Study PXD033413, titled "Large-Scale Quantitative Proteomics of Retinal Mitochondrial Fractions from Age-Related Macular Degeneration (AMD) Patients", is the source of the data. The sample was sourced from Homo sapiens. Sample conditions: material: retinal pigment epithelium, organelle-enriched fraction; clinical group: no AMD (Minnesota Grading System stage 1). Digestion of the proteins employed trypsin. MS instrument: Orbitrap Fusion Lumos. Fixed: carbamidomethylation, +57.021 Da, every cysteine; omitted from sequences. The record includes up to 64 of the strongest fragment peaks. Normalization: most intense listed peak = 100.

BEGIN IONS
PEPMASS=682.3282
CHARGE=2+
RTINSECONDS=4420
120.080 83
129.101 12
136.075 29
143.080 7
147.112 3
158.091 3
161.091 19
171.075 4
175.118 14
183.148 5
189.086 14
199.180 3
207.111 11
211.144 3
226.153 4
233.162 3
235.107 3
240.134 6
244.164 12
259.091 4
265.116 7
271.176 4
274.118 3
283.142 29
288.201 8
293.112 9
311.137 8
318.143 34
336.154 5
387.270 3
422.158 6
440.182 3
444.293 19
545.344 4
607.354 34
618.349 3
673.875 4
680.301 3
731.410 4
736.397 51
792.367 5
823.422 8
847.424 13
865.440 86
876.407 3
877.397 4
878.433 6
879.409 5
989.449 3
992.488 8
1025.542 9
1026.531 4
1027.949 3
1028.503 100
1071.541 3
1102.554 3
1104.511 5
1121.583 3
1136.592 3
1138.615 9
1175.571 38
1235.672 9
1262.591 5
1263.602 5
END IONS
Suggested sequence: TSFYEEYGVIR
Posterior probability: 0.99
Chemical formula: C63H90N14O20
Theoretical neutral mass: 1362.6456 Da
Share of listed intensity explained: 79%
Backbone bonds with an ion: 10 of 10
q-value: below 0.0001
Protein match: GDH/6PGL endoplasmic bifunctional protein (H6PD, O95479)
Stretches of unproven order: none
Assignments: {"120.08": "imm. F", "136.08": "imm. Y", "158.09": "y1-NH3", "161.09": "a2", "171.08": "b2-H2O", "175.12": "y1", "189.09": "b2", "207.11": "internal SF-CO", "235.11": "internal SF", "259.09": "internal EE", "265.12": "internal YE-CO", "271.18": "y2-NH3", "283.14": "internal FY-CO", "288.20": "y2", "293.11": "internal YE", "311.14": "internal FY", "318.14": "b3-H2O", "336.15": "b3", "387.27": "y3", "422.16": "internal YEE", "440.18": "internal FYE", "444.29": "y4", "607.35": "y5", "736.40": "y6", "847.42": "y7-H2O", "865.44": "y7", "1028.50": "y8", "1175.57": "y9", "1262.59": "y10", "1263.60": "y10 iso1"}